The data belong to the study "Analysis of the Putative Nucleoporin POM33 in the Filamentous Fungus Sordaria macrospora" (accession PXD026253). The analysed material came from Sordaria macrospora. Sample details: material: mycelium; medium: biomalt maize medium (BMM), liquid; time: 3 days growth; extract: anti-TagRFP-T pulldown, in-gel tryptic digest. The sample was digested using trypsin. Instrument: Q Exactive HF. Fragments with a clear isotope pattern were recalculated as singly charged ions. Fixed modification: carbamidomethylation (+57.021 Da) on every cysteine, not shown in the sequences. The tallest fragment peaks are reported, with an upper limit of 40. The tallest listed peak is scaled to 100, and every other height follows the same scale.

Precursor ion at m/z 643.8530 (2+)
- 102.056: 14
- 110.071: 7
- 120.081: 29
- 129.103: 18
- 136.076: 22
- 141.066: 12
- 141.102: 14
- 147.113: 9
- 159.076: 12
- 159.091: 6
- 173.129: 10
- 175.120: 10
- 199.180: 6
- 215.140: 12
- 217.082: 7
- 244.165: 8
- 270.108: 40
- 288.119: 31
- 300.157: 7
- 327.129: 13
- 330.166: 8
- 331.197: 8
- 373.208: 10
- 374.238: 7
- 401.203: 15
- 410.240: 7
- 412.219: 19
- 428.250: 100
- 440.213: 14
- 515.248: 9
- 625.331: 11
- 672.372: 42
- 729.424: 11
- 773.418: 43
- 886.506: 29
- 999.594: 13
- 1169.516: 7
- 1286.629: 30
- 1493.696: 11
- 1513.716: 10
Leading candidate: ASEILTPFPPSK (prob. 99%)
Modifications: none
Elemental formula: C60H95N13O18
Matched intensity: 67%
Backbone bonds with an ion: 8 of 11
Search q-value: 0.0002
Measured neutral mass: 1285.691 Da
Peak identities:
- 102.056: 14 (E immonium)
- 110.071: 7 (unassigned)
- 120.081: 29 (F immonium)
- 129.103: 18 (y(1)-H2O)
- 136.076: 22 (unassigned)
- 141.066: 12 (b(2)-H2O)
- 141.102: 14 (unassigned)
- 147.113: 9 (y(1))
- 159.076: 12 (b(2))
- 159.091: 6 (unassigned)
- 173.129: 10 (unassigned)
- 175.120: 10 (unassigned)
- 199.180: 6 (unassigned)
- 215.140: 12 (internal LT)
- 217.082: 7 (internal SE)
- 244.165: 8 (unassigned)
- 270.108: 40 (b(3)-H2O)
- 288.119: 31 (b(3))
- 300.157: 7 (unassigned)
- 327.129: 13 (unassigned)
- 330.166: 8 (internal SEI)
- 331.197: 8 (y(3))
- 373.208: 10 (a(4))
- 374.238: 7 (unassigned)
- 401.203: 15 (b(4))
- 410.240: 7 (y(4)-H2O)
- 412.219: 19 (unassigned)
- 428.250: 100 (y(4))
- 440.213: 14 (unassigned)
- 515.248: 9 (unassigned)
- 625.331: 11 (unassigned)
- 672.372: 42 (y(6))
- 729.424: 11 (unassigned)
- 773.418: 43 (y(7))
- 886.506: 29 (y(8))
- 999.594: 13 (y(9))
- 1169.516: 7 (unassigned)
- 1286.629: 30 (unassigned)
- 1493.696: 11 (unassigned)
- 1513.716: 10 (unassigned)